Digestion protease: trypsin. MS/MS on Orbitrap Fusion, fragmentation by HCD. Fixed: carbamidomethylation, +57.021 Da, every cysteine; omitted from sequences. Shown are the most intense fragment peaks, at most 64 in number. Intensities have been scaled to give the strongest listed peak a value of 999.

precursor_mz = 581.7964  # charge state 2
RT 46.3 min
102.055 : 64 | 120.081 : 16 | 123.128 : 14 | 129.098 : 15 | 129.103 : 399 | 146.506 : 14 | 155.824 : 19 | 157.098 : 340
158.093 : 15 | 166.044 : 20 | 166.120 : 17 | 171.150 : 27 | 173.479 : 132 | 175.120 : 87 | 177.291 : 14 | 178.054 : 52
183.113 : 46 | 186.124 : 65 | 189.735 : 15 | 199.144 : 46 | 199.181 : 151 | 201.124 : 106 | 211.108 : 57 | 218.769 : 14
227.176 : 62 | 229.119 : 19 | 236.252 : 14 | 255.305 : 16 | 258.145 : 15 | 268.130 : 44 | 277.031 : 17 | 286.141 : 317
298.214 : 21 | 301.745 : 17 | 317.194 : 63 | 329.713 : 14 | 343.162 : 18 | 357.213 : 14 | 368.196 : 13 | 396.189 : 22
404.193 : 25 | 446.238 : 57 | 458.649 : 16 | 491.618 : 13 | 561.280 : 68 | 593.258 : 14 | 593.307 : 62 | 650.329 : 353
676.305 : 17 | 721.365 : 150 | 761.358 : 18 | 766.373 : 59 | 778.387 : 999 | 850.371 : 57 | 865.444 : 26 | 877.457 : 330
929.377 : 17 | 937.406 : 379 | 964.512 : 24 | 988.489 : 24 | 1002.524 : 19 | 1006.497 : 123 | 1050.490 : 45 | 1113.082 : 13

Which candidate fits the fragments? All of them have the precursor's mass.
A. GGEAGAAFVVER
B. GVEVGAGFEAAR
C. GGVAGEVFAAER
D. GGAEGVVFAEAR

B = GVEVGAGFEAAR.

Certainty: secure
What each peak is: 778.387 [y8]; 129.103 [a2]; 650.329 [y6]; 157.098 [b2]; 877.457 [y9]; 286.141 [b3]; 721.365 [y7]; 1006.497 [y10]; 201.124 [VE-CO internal]; 175.120 [y1]; 102.055 [Imm-E]; 317.194 [y3]; 593.307 [y5]; 446.238 [y4]; 211.108 [VE-H2O internal]; 268.130 [b3-H2O]; 229.119 [VE internal]; 761.358 [y8-NH3]; 120.081 [Imm-F]; 258.145 [a3]; 158.093 [y1-NH3]